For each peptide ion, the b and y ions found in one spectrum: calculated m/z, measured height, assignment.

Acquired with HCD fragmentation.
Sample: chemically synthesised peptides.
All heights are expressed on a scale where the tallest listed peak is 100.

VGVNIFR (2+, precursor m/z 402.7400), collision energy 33
```text
157.10 / 14 <b2>
175.12 / 33 <y1>
256.17 / 1 <b3>
322.19 / 11 <y2>
435.27 / 14 <y3>
549.31 / 45 <y4>
648.38 / 19 <y5>
705.40 / 100 <y6>
```

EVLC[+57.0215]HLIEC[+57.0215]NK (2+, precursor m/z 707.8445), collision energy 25
```text
147.11 / 12 <y1>
229.12 / 39 <b2>
261.16 / 18 <y2>
342.20 / 12 <b3>
421.19 / 39 <y3>
457.23 / 12 <y7++>
502.23 / 9 <b4>
537.25 / 45 <y8++>
550.23 / 55 <y4>
593.79 / 100 <y9++>
639.29 / 21 <b5>
643.32 / 21 <y10++>
663.31 / 45 <y5>
752.38 / 36 <b6>
776.40 / 42 <y6>
865.46 / 39 <b7>
913.46 / 61 <y7>
994.50 / 27 <b8>
1073.49 / 39 <y8>
1154.53 / 9 <b9>
1186.57 / 27 <y9>
1268.58 / 12 <b10>
```

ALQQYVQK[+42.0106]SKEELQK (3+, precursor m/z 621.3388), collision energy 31
```text
147.11 / 17 <y1>
185.13 / 37 <b2>
275.17 / 12 <y2>
313.19 / 18 <b3>
387.72 / 2 <y6++>
388.26 / 11 <y3>
431.24 / 9 <y7++>
441.25 / 4 <b4>
516.29 / 17 <y8++>
517.30 / 11 <y4>
580.32 / 41 <y9++>
604.31 / 2 <b5>
629.85 / 63 <y10++>
646.34 / 14 <y5>
703.38 / 2 <b6>
711.39 / 100 <y11++>
774.44 / 11 <y6>
775.41 / 64 <y12++>
831.44 / 38 <b7>
839.44 / 45 <y13++>
861.47 / 34 <y7>
895.99 / 2 <y14++>
1031.57 / 26 <y8>
1159.63 / 17 <y9>
1258.70 / 12 <y10>
1421.76 / 7 <y11>
```